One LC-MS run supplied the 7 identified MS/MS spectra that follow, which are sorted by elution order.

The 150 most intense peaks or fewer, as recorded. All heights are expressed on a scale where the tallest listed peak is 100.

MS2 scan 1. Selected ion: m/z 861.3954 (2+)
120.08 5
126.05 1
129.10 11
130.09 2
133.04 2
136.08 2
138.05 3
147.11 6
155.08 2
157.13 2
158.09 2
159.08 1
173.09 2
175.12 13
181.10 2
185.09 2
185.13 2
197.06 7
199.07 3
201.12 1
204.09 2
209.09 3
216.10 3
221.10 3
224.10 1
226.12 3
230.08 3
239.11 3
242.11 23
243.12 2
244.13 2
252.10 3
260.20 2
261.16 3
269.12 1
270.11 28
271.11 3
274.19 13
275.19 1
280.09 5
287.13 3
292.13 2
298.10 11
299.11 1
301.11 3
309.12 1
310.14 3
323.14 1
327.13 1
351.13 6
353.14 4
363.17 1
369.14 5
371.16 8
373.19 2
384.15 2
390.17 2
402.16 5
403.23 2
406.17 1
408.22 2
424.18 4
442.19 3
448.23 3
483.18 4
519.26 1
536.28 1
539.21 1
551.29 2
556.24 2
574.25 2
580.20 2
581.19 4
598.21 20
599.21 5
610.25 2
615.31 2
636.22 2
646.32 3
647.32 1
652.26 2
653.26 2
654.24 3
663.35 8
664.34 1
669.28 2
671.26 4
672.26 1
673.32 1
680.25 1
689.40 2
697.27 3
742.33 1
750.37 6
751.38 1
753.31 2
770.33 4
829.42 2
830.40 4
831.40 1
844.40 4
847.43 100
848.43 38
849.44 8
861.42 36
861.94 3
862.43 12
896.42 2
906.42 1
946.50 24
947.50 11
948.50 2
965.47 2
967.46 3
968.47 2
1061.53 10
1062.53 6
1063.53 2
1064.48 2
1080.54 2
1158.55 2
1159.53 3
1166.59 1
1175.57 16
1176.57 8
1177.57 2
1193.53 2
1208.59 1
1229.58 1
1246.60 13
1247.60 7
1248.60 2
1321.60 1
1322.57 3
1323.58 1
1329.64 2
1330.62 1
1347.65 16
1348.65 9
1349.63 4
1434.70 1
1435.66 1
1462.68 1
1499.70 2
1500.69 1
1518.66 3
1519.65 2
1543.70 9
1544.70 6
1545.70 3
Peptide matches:
* SAGALEEGTSEGQLC[+57.0215]GR (prob. 0.90)
Backbone bonds with an ion: 9 of 16; Taxon: Homo sapiens
Peak assignments: 133.04 (imm C(cam)), 158.09 (y1-NH3), 159.08 (b2), 175.12 (y1), 216.10 (b3), 269.12 (b4-H2O), 287.13 (b4), 673.32 (y6-NH3), 906.42 (y8), 1064.48 (y10), 1193.53 (y11), 1322.57 (y12), 1323.58 (y12 isotope), 1330.62 (b14), 1435.66 (y13)

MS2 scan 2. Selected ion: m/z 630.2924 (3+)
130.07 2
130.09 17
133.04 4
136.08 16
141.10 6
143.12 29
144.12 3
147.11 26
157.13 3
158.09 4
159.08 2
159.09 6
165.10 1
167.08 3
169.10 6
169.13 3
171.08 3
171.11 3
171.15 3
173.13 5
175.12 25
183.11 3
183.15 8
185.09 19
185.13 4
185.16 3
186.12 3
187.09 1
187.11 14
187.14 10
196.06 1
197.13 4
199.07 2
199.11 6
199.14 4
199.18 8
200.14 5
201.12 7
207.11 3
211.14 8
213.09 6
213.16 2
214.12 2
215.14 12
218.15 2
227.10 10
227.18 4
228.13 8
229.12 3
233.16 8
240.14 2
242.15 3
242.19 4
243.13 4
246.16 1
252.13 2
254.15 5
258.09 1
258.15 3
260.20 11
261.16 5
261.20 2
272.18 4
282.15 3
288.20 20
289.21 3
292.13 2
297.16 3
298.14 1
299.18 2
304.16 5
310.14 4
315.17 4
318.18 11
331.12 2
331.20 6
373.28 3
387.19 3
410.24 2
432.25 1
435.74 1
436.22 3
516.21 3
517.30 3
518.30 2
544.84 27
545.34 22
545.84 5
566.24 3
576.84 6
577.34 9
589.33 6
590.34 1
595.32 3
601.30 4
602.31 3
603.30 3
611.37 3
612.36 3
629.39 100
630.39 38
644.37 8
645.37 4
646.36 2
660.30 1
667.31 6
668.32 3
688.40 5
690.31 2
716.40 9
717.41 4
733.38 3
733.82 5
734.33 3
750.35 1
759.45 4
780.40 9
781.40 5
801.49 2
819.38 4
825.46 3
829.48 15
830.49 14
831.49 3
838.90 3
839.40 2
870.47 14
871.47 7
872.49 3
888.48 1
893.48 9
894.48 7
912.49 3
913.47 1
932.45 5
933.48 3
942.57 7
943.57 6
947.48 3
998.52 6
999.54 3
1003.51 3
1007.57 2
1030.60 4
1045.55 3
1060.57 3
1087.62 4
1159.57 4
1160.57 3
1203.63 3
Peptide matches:
* DPPLFC[+57.0215]SC[+57.0215]SHVTVVDR (prob. 0.90)
Backbone bonds with an ion: 10 of 15; Taxon: Homo sapiens
Peak assignments: 133.04 (imm C(cam)), 158.09 (y1-NH3), 175.12 (y1), 185.09 (a2), 213.09 (b2), 282.15 (a3), 292.13 (b3-H2O), 310.14 (b3), 589.33 (y5), 590.34 (y5 isotope), 660.30 (y11²⁺), 688.40 (y6), 733.82 (y12²⁺), 734.33 (y12²⁺ isotope), 825.46 (y7), 838.90 (y14²⁺), 839.40 (y14²⁺ isotope), 912.49 (y8), 1159.57 (y10), 1160.57 (y10 isotope)

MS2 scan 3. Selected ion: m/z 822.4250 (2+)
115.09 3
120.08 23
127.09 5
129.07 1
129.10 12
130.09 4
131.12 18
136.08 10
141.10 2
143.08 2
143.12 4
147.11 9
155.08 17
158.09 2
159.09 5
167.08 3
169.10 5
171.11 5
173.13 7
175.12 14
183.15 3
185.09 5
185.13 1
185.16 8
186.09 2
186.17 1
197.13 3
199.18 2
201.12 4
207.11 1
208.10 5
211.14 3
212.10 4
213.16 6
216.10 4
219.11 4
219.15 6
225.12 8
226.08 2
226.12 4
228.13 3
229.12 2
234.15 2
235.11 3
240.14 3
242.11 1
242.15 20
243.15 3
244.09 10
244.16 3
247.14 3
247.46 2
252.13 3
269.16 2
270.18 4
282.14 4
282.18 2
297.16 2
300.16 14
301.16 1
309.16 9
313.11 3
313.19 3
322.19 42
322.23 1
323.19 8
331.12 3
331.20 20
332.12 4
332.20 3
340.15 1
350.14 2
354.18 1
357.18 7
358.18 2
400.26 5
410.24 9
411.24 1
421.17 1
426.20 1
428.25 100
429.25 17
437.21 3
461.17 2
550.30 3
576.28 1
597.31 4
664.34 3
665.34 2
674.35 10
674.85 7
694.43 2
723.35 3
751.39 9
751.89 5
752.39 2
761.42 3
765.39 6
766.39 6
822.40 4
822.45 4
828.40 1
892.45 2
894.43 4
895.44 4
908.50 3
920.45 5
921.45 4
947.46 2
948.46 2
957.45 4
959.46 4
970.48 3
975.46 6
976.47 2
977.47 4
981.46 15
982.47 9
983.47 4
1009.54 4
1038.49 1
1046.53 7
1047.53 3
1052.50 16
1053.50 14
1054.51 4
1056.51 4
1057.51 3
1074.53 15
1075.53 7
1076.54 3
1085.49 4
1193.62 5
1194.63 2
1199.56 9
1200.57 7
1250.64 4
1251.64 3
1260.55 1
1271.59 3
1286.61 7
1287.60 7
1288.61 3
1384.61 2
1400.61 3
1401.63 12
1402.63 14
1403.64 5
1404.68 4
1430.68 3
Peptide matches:
* AAPGPGPSTFSFVPPSK (prob. 0.99)
Backbone bonds with an ion: 12 of 16; Taxon: Homo sapiens
Peak assignments: 115.09 (a2), 120.08 (imm F), 129.10 (y1-H2O), 130.09 (y1-NH3), 143.08 (b2), 147.11 (y1), 212.10 (internal GPG), 226.12 (internal APG), 234.15 (y2), 240.14 (b3), 242.11 (internal GPS), 252.13 (internal PGP), 269.16 (a4), 282.14 (internal PPS), 297.16 (b4), 309.16 (internal PGPG), 313.19 (y3-H2O), 331.20 (y3), 332.20 (y3 isotope), 410.24 (y4-H2O), 411.24 (y4-H2O isotope), 428.25 (y4), 429.25 (y4 isotope), 597.31 (y11²⁺), 674.35 (y13²⁺), 674.85 (y13²⁺ isotope), 751.39 (y15²⁺), 751.89 (y15²⁺ isotope), 752.39 (y15²⁺ 2nd isotope), 761.42 (y7), 908.50 (y8), 1009.54 (y9), 1193.62 (y11), 1194.63 (y11 isotope), 1250.64 (y12), 1251.64 (y12 isotope)
Probably co-isolated: LQDSFASETNLDFR [z=2] - 175.12 (y1), 242.15 (b2), 322.19 (y2), 357.18 (b3), 437.21 (y3), 550.30 (y4), 765.39 (y6), 894.43 (y7), 981.46 (y8), 1052.50 (y9), 1199.56 (y10), 1401.63 (y12)

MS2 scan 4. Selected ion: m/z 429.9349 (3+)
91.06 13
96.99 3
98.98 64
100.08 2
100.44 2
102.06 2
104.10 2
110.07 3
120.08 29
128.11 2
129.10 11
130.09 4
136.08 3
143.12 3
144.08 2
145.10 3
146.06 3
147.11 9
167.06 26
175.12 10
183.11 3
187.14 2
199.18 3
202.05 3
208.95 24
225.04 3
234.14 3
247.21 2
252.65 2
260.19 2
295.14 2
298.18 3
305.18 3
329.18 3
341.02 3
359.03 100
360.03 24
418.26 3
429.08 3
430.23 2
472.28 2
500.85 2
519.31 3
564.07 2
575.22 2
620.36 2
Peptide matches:
* ATVGILITTIASK (prob. 0.90)
Backbone bonds with an ion: 7 of 12; Taxon: Homo sapiens
Peak assignments: 129.10 (y1-H2O), 130.09 (y1-NH3), 145.10 (a2), 147.11 (y1), 234.14 (y2), 305.18 (y3), 329.18 (b4), 418.26 (y4), 519.31 (y5), 620.36 (y6)

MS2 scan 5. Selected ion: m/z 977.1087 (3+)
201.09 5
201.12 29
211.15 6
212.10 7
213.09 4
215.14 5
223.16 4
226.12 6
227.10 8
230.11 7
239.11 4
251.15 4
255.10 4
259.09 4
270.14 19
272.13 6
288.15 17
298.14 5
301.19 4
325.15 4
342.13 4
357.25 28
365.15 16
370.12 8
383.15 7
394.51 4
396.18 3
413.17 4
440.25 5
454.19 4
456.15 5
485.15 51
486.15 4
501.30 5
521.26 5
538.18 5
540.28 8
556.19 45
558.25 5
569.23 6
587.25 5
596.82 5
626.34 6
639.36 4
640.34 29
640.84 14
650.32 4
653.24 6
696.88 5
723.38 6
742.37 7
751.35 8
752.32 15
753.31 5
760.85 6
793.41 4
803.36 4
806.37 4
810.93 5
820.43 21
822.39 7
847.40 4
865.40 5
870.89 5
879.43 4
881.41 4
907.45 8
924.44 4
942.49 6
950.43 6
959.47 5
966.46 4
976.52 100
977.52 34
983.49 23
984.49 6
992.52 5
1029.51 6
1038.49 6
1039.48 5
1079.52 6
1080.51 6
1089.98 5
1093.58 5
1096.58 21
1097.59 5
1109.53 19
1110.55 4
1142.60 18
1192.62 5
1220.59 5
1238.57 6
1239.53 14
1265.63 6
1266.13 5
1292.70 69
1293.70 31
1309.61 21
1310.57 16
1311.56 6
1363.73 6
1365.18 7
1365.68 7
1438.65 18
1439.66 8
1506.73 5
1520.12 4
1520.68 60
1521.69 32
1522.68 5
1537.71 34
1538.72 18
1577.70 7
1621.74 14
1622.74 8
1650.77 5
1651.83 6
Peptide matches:
* QTC[+57.0215]TLFFSWHTPLAC[+57.0215]EQATEC[+57.0215]SVR (prob. 0.90)
Backbone bonds with an ion: 11 of 23; Taxon: Homo sapiens
Peak assignments: 212.10 (b2-H2O), 213.09 (b2-NH3), 230.11 (b2), 521.26 (y4), 587.25 (b5-NH3), 751.35 (b6), 752.32 (y13-NH3²⁺), 760.85 (y13²⁺), 822.39 (y7), 847.40 (y21³⁺), 870.89 (y15-H2O²⁺), 950.43 (y8), 1089.98 (b18²⁺), 1239.53 (y10), 1310.57 (y11), 1520.68 (y13), 1521.69 (y13 isotope), 1522.68 (y13 2nd isotope), 1621.74 (y14), 1622.74 (y14 isotope)

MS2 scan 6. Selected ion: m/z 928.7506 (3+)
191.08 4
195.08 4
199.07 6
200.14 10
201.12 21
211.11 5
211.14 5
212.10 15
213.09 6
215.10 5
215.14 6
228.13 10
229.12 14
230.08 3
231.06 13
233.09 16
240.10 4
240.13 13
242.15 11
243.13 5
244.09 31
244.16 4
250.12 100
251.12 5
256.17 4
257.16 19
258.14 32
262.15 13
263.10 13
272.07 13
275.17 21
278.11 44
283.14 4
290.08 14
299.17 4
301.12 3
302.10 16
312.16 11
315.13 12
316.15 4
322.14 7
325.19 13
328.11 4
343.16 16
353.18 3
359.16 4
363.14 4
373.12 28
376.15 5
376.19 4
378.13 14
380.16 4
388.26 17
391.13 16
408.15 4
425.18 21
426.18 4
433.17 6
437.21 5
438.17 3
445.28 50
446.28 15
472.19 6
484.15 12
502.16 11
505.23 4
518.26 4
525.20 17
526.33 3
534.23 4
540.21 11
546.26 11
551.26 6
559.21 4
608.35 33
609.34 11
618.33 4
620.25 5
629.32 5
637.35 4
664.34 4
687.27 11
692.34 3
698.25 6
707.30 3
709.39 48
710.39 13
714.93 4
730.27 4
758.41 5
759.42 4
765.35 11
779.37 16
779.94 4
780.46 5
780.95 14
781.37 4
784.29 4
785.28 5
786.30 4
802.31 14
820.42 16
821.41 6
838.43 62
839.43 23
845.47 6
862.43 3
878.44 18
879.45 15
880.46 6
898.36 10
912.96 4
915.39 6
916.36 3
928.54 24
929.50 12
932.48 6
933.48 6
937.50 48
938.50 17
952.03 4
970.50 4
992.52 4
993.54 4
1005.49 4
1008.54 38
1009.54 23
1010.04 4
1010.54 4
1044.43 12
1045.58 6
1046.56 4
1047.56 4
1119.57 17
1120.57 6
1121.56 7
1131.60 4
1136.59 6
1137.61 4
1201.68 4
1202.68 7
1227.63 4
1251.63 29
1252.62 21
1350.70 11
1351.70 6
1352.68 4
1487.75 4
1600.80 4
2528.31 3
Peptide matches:
* NYFDFDLEC[+57.0215]ETVDQAVETYGLQK (prob. 0.99)
Backbone bonds with an ion: 18 of 22; Taxon: Homo sapiens
Peak assignments: 201.12 (internal TV), 215.10 (internal VD), 215.14 (internal LE-CO), 229.12 (internal DL), 242.15 (internal LQ), 243.13 (internal LE), 244.09 (internal DQ), 250.12 (a2), 251.12 (a2 isotope), 257.16 (y2-H2O), 258.14 (y2-NH3), 263.10 (internal FD), 272.07 (internal EC[+57.0215]-H2O), 275.17 (y2), 278.11 (b2), 290.08 (internal EC[+57.0215]), 299.17 (internal QAV), 315.13 (internal DQA), 322.14 (internal TYG), 343.16 (internal VDQ), 373.12 (internal C[+57.0215]ET-H2O), 378.13 (internal DFD), 388.26 (y3), 391.13 (internal C[+57.0215]ET), 408.15 (b3-NH3), 425.18 (b3), 426.18 (b3 isotope), 445.28 (y4), 446.28 (y4 isotope), 505.23 (internal FDLE), 525.20 (internal FDFD), 540.21 (b4), 608.35 (y5), 609.34 (y5 isotope), 687.27 (b5), 709.39 (y6), 710.39 (y6 isotope), 784.29 (b6-H2O), 785.28 (b6-NH3), 802.31 (b6), 820.42 (y7-H2O), 821.41 (y7-H2O isotope), 838.43 (y7), 839.43 (y7 isotope), 898.36 (b7-NH3), 915.39 (b7), 937.50 (y8), 938.50 (y8 isotope), 1008.54 (y9), 1009.54 (y9 isotope), 1010.54 (y9 2nd isotope), 1044.43 (b8), 1119.57 (y10-NH3), 1120.57 (y10-NH3 isotope), 1121.56 (y10-NH3 2nd isotope), 1136.59 (y10), 1251.63 (y11), 1350.70 (y12), 1351.70 (y12 isotope)

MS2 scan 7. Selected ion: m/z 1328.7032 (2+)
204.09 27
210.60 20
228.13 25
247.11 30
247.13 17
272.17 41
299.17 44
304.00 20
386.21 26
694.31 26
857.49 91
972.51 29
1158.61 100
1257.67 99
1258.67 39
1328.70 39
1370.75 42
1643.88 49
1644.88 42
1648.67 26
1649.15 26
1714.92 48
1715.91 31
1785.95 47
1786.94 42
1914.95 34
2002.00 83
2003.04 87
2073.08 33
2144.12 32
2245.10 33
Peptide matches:
* INALTAASEAAC[+57.0215]LIVSVDETIKNPR (prob. 0.99)
Backbone bonds with an ion: 15 of 24; Taxon: Homo sapiens
Peak assignments: 228.13 (b2), 272.17 (y2), 299.17 (b3), 386.21 (y3), 857.49 (y7), 972.51 (y8), 1158.61 (y10), 1257.67 (y11), 1258.67 (y11 isotope), 1328.70 (precursor²⁺), 1370.75 (y12), 1643.88 (y14), 1644.88 (y14 isotope), 1714.92 (y15), 1715.91 (y15 isotope), 1785.95 (y16), 1786.94 (y16 isotope), 2002.00 (y18), 2073.08 (y19), 2144.12 (y20)

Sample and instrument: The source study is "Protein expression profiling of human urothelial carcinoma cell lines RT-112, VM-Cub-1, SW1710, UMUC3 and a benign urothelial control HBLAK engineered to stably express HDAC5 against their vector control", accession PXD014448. This one is from Homo sapiens. The study examines how stable lentiviral overexpression of HDAC5 changes the proteome of four urothelial carcinoma cell lines (RT112, VM-Cub-1, SW1710, UM-UC-3), each compared with its vector-only control. A benign immortalized urothelial cell line (HBLAK) with vector only was included as a non-cancerous reference. Sample conditions: strain: UM-UC-3; material: cultured cells; genotype: HDAC5 overexpression (lentiviral); health: urothelial carcinoma; medium: DMEM GlutaMAX with 10% fetal calf serum. The protease here was trypsin. Fragment spectra were generated by HCD and measured on Q Exactive.